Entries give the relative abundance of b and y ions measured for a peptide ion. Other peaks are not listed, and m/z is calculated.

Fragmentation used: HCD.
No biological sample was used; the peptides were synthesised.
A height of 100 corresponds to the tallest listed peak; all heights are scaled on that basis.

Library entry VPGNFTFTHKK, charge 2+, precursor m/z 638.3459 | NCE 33
147.1128 7 <y(1)>
197.1284 6 <b(2)>
254.1499 2 <b(3)>
275.2078 10 <y(2)>
368.1928 3 <b(4)>
412.2667 7 <y(3)>
511.7745 4 <y(8)(2+)>
513.3143 6 <y(4)>
515.2612 1 <b(5)>
540.2853 8 <y(9)(2+)>
565.2931 5 <b(10)(2+)>
588.8116 100 <y(10)(2+)>
660.3828 7 <y(5)>
761.4304 15 <y(6)>
908.4988 9 <y(7)>
1001.4839 1 <b(9)>
1022.5418 6 <y(8)>
1079.5632 23 <y(9)>
1176.6160 7 <y(10)>

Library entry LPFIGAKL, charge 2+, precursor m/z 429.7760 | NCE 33
132.1019 16 <y(1)>
211.1441 25 <b(2)>
260.1969 35 <y(2)>
331.2340 8 <y(3)>
358.2125 27 <b(3)>
364.2287 3 <b(7)(2+)>
373.2340 100 <y(7)(2+)>
388.2554 61 <y(4)>
501.3395 69 <y(5)>
599.3552 2 <b(6)>
648.4079 70 <y(6)>
727.4501 4 <b(7)>
745.4607 47 <y(7)>

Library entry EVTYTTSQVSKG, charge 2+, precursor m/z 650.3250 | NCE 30
204.1343 15 <y(2)>
229.1183 44 <b(2)>
291.1663 34 <y(3)>
330.1660 24 <b(3)>
390.2347 17 <y(4)>
485.7456 3 <y(9)(2+)>
493.2293 2 <b(4)>
518.2933 7 <y(5)>
594.2770 2 <b(5)>
605.3253 27 <y(6)>
706.3730 50 <y(7)>
807.4207 100 <y(8)>
970.4840 44 <y(9)>
1009.4836 2 <b(9)>
1071.5317 73 <y(10)>

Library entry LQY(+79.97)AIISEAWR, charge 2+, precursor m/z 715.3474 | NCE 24
175.1190 11 <y(1)>
242.1499 51 <b(2)>
361.1983 10 <y(2)>
432.2354 15 <y(3)>
485.1796 34 <b(3)>
556.2167 45 <b(4)>
561.2780 15 <y(4)>
648.3100 100 <y(5)>
658.8054 37 <y(10)(2+)>
669.3008 54 <b(5)>
761.3940 87 <y(6)>
782.3848 33 <b(6)>
869.4169 5 <b(7)>
874.4781 33 <y(7)>
945.5153 36 <y(8)>
998.4594 3 <b(8)>
1069.4966 6 <b(9)>
1188.5449 100 <y(9)>
1255.5759 3 <b(10)>

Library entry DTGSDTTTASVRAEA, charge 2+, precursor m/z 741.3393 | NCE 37
217.0819 49 <b(2)>
274.1034 12 <b(3)>
361.1354 17 <b(4)>
446.2358 26 <y(4)>
476.1623 7 <b(5)>
545.3042 18 <y(5)>
577.2100 5 <b(6)>
632.3362 62 <y(6)>
703.3734 67 <y(7)>
804.4210 100 <y(8)>
905.4687 79 <y(9)>
1006.5164 61 <y(10)>
1121.5433 38 <y(11)>
1208.5753 16 <y(12)>
1265.5968 27 <y(13)>

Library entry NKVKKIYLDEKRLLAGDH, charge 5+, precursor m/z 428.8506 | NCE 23
156.0768 26 <y(1)>
243.1452 3 <b(2)>
299.7054 6 <b(5)(2+)>
328.1252 3 <y(3)>
342.2136 3 <b(3)>
346.8612 100 <y(9)(3+)>
391.2194 3 <y(7)(2+)>
399.1623 9 <y(4)>
422.8982 6 <y(11)(3+)>
455.2669 3 <y(8)(2+)>
477.2527 12 <y(12)(3+)>
514.9473 9 <y(13)(3+)>
551.8346 53 <b(9)(2+)>
557.6457 6 <y(14)(3+)>
577.3016 6 <y(10)(2+)>
633.8437 3 <y(11)(2+)>

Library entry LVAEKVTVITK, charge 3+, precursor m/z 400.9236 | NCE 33
147.1128 65 <y(1)>
213.1598 30 <b(2)>
248.1605 100 <y(2)>
284.1969 3 <b(3)>
330.7182 1 <y(6)(2+)>
361.2445 45 <y(3)>
371.2289 1 <b(7)(2+)>
394.7657 28 <y(7)(2+)>
459.2870 6 <y(8)(2+)>
460.3130 18 <y(4)>
494.8055 35 <y(9)(2+)>
544.3397 13 <y(10)(2+)>
561.3607 72 <y(5)>
640.4028 3 <b(6)>
660.4291 83 <y(6)>
741.4505 10 <b(7)>
788.5240 41 <y(7)>
840.5189 3 <b(8)>
917.5666 8 <y(8)>
988.6037 4 <y(9)>

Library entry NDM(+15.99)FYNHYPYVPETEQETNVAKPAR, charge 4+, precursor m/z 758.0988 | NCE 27
230.0771 3 <b(2)>
343.2088 10 <y(3)>
377.1125 5 <b(3)>
469.6767 2 <b(7)(2+)>
471.3038 4 <y(4)>
493.2749 1 <y(9)(2+)>
523.9338 51 <y(14)(3+)>
524.1810 1 <b(4)>
542.3409 5 <y(5)>
551.2084 5 <b(8)(2+)>
556.9565 3 <y(15)(3+)>
599.7347 6 <b(9)(2+)>
621.8255 3 <y(11)(2+)>
641.4093 1 <y(6)>
643.6619 1 <y(17)(3+)>
672.3493 13 <y(12)(2+)>
681.2664 9 <b(10)(2+)>
730.8006 3 <b(11)(2+)>
736.8706 5 <y(13)(2+)>
755.4523 1 <y(7)>
785.3970 100 <y(14)(2+)>
834.9312 6 <y(15)(2+)>
836.0714 1 <y(21)(3+)>
856.4999 3 <y(8)>
885.0942 3 <y(22)(3+)>
934.1060 2 <y(23)(3+)>
938.3461 4 <b(7)>
964.9893 13 <y(17)(2+)>
972.4484 1 <y(24)(3+)>
985.5425 1 <y(9)>
1046.5209 1 <y(18)(2+)>
1101.4094 7 <b(8)>
1113.6011 2 <y(10)>
1343.6914 1 <y(12)>
1361.5255 5 <b(10)>
1460.5940 7 <b(11)>

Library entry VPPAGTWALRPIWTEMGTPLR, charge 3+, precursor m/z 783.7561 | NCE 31
175.1190 4 <y(1)>
197.1284 14 <b(2)>
294.1812 1 <b(3)>
543.3250 2 <y(5)>
674.3654 4 <y(6)>
728.8901 2 <y(12)(2+)>
785.4321 3 <y(13)(2+)>
803.4080 2 <y(7)>
820.9507 4 <y(14)(2+)>
838.4514 1 <b(15)(2+)>
904.4557 2 <y(8)>
913.9904 7 <y(15)(2+)>
964.5142 4 <y(16)(2+)>
993.0249 15 <y(17)(2+)>
1028.5435 15 <y(18)(2+)>
1077.0698 100 <y(19)(2+)>
1090.5350 1 <y(9)>
1125.5962 4 <y(20)(2+)>
1300.6719 4 <y(11)>

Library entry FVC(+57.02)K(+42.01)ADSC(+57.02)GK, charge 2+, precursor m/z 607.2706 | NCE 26
147.1128 2 <y(1)>
204.1343 5 <y(2)>
247.1441 23 <b(2)>
364.1649 4 <y(3)>
407.1747 11 <b(3)>
451.1969 13 <y(4)>
484.2022 100 <y(8)(2+)>
533.7365 13 <y(9)(2+)>
566.2239 17 <y(5)>
577.2803 4 <b(4)>
637.2610 38 <y(6)>
648.3174 3 <b(5)>
763.3444 2 <b(6)>
807.3665 30 <y(7)>
967.3972 85 <y(8)>
1066.4656 4 <y(9)>

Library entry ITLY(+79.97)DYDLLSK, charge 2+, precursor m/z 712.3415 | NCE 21
147.1128 3 <y(1)>
215.1390 27 <b(2)>
234.1448 14 <y(2)>
328.2231 1 <b(3)>
347.2289 6 <y(3)>
460.3130 6 <y(4)>
571.2527 7 <b(4)>
575.3399 4 <y(5)>
605.2756 100 <y(9)(2+)>
655.7994 66 <y(10)(2+)>
686.2797 4 <b(5)>
738.4033 6 <y(6)>
849.3430 1 <b(6)>
853.4302 11 <y(7)>
964.3699 5 <b(7)>
1077.4540 5 <b(8)>
1096.4598 30 <y(8)>
1190.5381 5 <b(9)>
1209.5439 39 <y(9)>
1310.5916 8 <y(10)>